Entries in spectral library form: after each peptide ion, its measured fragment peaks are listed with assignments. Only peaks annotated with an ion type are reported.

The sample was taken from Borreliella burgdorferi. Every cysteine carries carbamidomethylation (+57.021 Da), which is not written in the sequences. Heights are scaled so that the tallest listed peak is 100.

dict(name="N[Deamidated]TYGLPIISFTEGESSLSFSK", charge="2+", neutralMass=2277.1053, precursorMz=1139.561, MZ=[120.08, 129.10, 136.08, 183.15, 211.14, 217.08, 221.09, 234.15, 322.14, 324.23, 334.18, 362.14, 381.21, 409.17, 411.26, 419.16, 437.17, 468.25, 522.26, 532.24, 550.25, 581.33, 619.31, 629.29, 647.31, 668.36, 742.38, 755.40, 941.46, 1070.50, 1171.55, 1318.62, 1387.64, 1405.65, 1500.74, 1518.73, 1631.83, 1710.86, 1711.86, 1728.87], rel_int=[4, 8, 20, 27, 27, 5, 10, 8, 5, 11, 5, 8, 6, 9, 6, 19, 31, 17, 20, 15, 14, 9, 4, 5, 6, 10, 4, 17, 33, 13, 31, 21, 4, 68, 7, 37, 9, 12, 14, 100], assignment=["immonium F", "y1-H2O", "immonium Y", "int(LP-CO)", "int(LP)", "b2", "int(YG)", "y2", "int(TYG)", "int(LPI)", "int(YGL)", "b3-H2O", "y3", "a4", "int(PIIS)", "b4-H2O", "b4", "y4", "a5", "b5-H2O", "b5", "y5", "a6", "b6-H2O", "b6", "y6", "b7-H2O", "y7", "y9", "y10", "y11", "y12", "y13-H2O", "y13", "y14-H2O", "y14", "y15", "y16-H2O", "y16-H2O isotope", "y16"])
Posterior probability: 0.99

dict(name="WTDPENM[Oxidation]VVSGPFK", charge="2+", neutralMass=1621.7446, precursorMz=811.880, MZ=[120.08, 129.10, 130.09, 147.11, 159.09, 391.24, 448.26, 535.29, 578.81, 610.80, 634.36, 733.43, 930.50, 994.50, 1123.55, 1156.60, 1220.60, 1271.63, 1335.63, 1372.67], rel_int=[13, 44, 18, 38, 73, 14, 30, 64, 16, 66, 41, 26, 100, 27, 19, 77, 74, 28, 29, 14], assignment=["immonium F", "y1-H2O", "y1-NH3", "y1", "immonium W", "y3", "y4", "y5", "y11-CH4SO(2+)", "y11(2+)", "y6", "y7", "y9-CH4SO", "y9", "y10", "y11-CH4SO", "y11", "y12-CH4SO", "y12", "y13-CH4SO"])
Posterior probability: 0.99